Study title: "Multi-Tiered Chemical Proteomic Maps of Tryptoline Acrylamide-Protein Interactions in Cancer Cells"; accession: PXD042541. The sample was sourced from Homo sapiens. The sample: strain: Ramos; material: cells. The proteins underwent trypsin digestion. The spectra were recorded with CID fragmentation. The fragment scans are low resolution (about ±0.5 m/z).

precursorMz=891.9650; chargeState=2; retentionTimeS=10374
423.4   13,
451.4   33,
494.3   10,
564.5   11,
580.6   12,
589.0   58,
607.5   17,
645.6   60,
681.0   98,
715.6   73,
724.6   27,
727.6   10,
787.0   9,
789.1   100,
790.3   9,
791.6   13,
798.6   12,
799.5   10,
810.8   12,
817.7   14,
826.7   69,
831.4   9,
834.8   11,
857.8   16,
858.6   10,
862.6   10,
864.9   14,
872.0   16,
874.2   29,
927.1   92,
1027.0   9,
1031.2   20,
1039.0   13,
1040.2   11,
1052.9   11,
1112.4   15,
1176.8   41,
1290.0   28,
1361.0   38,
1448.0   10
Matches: {"(+304.21)-GDADQASNILASFGL": 0.99}
Calculated mass: 1781.9120 Da
Matched intensity: 25%
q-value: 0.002
Taxon: Homo sapiens
Precursor neutral mass: 1781.915 Da
Residues whose order the peaks leave open: G1-Q5, N8-I9, F13-L15
Labelled peaks: 423.4 -> y4, 494.3 -> y5, 607.5 -> y6, 645.6 -> b4-H2O, 791.6 -> b5, 817.7 -> y8-NH3, 834.8 -> y8, 862.6 -> b6, 1176.8 -> b9, 1290.0 -> b10, 1361.0 -> b11, 1448.0 -> b12